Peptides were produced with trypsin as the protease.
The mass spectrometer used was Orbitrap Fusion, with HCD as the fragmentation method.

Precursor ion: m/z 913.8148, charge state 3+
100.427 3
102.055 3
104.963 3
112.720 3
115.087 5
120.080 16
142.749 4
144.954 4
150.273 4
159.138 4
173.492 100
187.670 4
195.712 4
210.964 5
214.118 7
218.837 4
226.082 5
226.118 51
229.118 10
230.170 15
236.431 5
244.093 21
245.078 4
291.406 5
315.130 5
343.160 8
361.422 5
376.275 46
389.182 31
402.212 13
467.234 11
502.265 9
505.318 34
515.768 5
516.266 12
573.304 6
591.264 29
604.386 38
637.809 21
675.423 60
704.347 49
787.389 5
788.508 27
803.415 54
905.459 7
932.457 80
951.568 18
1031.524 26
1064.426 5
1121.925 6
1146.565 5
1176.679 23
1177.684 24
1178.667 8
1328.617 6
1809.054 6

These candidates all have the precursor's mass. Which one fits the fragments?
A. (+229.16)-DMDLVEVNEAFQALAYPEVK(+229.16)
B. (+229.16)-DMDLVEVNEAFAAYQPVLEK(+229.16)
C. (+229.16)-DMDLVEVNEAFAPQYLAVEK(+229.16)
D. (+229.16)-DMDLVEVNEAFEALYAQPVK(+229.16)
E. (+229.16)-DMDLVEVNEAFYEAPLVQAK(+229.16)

C.

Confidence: 99%
Peak annotations: 932.457 (b6), 675.423 (y4), 803.415 (b5), 226.118 (int. PQ), 704.347 (b4), 376.275 (y1), 604.386 (y3), 505.318 (y2), 389.182 (int. PQY), 591.264 (b3), 788.508 (y5), 1031.524 (b7), 1177.684 (y8 M+1), 1176.679 (y8), 244.093 (int. NE), 951.568 (y6), 120.080 (immonium F), 230.170 (cleaved tag), 229.118 (int. DL), 502.265 (int. PQYL), 343.160 (int. EVN), 214.118 (int. VN), 1328.617 (b10-NH3), 573.304 (int. PQYLA), 226.082 (int. NE-H2O), 315.130 (int. NEA), 102.055 (immonium E)